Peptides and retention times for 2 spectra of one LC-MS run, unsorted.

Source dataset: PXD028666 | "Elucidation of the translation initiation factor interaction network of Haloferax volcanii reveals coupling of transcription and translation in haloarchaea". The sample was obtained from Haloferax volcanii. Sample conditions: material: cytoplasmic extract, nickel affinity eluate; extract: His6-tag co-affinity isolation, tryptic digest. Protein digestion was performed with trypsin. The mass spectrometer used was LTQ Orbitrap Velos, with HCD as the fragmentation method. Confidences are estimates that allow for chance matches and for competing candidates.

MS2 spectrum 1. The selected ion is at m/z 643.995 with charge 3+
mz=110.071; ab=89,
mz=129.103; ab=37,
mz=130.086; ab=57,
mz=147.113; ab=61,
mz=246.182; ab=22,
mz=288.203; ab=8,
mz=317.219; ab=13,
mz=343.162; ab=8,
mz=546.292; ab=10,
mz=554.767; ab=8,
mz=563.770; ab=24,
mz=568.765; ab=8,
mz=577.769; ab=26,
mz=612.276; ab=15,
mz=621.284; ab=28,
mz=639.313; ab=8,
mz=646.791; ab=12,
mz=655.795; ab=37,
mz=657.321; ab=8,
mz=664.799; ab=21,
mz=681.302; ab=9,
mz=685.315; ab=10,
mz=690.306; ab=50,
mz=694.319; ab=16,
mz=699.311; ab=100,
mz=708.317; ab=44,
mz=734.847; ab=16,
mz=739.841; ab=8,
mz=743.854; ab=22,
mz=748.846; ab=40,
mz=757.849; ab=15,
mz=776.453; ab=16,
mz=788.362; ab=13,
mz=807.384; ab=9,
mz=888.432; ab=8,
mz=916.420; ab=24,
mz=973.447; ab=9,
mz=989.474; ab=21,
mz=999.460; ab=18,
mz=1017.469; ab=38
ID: EEIREMQTHSSSVVAVK [confident]
Identified fragments: 110.071 = H immonium, 129.103 = y1-H2O, 130.086 = y1-NH3, 147.113 = y1, 246.182 = y2, 317.219 = y3, 568.765 = b9-H2O²⁺, 577.769 = b9²⁺, 612.276 = b10-H2O²⁺, 621.284 = b10²⁺, 639.313 = b5-H2O, 655.795 = b11-H2O²⁺, 657.321 = b5, 664.799 = b11²⁺, 699.311 = b12-H2O²⁺, 708.317 = b12²⁺, 748.846 = b13-H2O²⁺, 757.849 = b13²⁺, 776.453 = y8, 788.362 = b6, 807.384 = b14²⁺, 888.432 = a7, 916.420 = b7, 989.474 = a8, 999.460 = b8-H2O, 1017.469 = b8
RT: 66.3 min

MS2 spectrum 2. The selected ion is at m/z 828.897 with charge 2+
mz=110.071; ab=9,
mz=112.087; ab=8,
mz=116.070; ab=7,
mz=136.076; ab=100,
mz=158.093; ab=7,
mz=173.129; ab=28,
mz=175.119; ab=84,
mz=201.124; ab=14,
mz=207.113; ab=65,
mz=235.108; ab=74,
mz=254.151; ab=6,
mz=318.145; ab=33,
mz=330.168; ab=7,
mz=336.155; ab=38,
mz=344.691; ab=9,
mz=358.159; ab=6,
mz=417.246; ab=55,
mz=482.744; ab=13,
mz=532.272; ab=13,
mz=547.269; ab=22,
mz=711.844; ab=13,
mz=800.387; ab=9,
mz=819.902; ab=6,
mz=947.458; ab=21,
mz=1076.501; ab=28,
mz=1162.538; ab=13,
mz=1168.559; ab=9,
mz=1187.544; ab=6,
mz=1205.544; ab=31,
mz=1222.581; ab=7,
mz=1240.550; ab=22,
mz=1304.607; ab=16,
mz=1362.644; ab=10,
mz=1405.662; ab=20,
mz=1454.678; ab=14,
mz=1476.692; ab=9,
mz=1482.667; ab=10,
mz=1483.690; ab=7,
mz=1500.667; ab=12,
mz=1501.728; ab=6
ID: YATVEEFERDLER [confident]
Identified fragments: 112.087 = R-NH3 immonium, 136.076 = Y immonium, 158.093 = y1-NH3, 173.129 = int(TV-CO), 175.119 = y1, 201.124 = int(TV), 207.113 = a2, 235.108 = b2, 318.145 = b3-H2O, 330.168 = int(TVE), 336.155 = b3, 358.159 = int(VEE), 417.246 = y3, 482.744 = y7²⁺, 532.272 = y4, 547.269 = y8²⁺, 711.844 = y11²⁺, 800.387 = y6-NH3, 819.902 = precursor-H2O²⁺, 947.458 = y7-NH3, 1076.501 = y8-NH3, 1205.544 = y9-NH3, 1222.581 = y9, 1240.550 = b10, 1304.607 = y10-NH3, 1405.662 = y11-NH3, 1454.678 = a12, 1476.692 = y12-NH3, 1482.667 = b12
RT: 80.6 min